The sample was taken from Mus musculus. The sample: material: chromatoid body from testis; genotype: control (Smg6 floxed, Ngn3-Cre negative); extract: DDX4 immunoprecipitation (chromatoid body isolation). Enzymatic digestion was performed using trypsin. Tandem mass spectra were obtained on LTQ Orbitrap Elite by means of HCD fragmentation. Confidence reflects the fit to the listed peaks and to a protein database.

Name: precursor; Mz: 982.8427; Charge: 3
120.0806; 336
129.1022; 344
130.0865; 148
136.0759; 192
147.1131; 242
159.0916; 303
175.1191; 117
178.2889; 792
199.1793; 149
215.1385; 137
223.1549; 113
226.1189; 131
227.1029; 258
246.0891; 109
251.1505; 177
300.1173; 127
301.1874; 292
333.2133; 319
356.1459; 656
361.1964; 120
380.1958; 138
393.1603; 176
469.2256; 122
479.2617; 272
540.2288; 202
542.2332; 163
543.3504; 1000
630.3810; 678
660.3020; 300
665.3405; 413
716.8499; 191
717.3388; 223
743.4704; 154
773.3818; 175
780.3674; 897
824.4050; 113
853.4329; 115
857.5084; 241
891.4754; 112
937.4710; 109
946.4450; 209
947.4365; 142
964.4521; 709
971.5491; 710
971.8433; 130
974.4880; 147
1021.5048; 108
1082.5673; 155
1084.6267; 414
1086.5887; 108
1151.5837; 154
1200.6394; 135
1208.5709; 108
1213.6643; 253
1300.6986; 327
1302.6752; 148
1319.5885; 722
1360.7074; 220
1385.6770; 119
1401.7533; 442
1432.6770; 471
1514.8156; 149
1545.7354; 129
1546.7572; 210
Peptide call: HLEVWDPSPEEIITSEINNLSPLSVK - very high, 99%
Formula: C132H208N32O44
Matched intensity: 69%
Taxon: Mus musculus
Residues the ladder does not order: H1-L2, P7-S8, P9-E11, P22-L23, S24-V25
Fragment annotation: y1-H2O (129.10), y1-NH3 (130.09), y1 (147.11), immonium W (159.09), y4-NH3 2+ (215.14), a2 (223.15), internal PE (227.10), b2 (251.15), internal DPS (300.12), y3 (333.21), internal PEE (356.15), b3 (380.20), internal PEEI (469.23), b4 (479.26), internal PSPEE (540.23), y5 (543.35), y6 (630.38), b11 2+ (660.30), b5 (665.34), b12 2+ (716.85), y7 (743.47), b13 2+ (773.38), b6 (780.37), y8 (857.51), b8-H2O (946.45), b8 (964.45), y9 (971.55), y10 (1084.63), y11 (1213.66), y12 (1300.70), b11 (1319.59), y13 (1401.75), b12 (1432.68)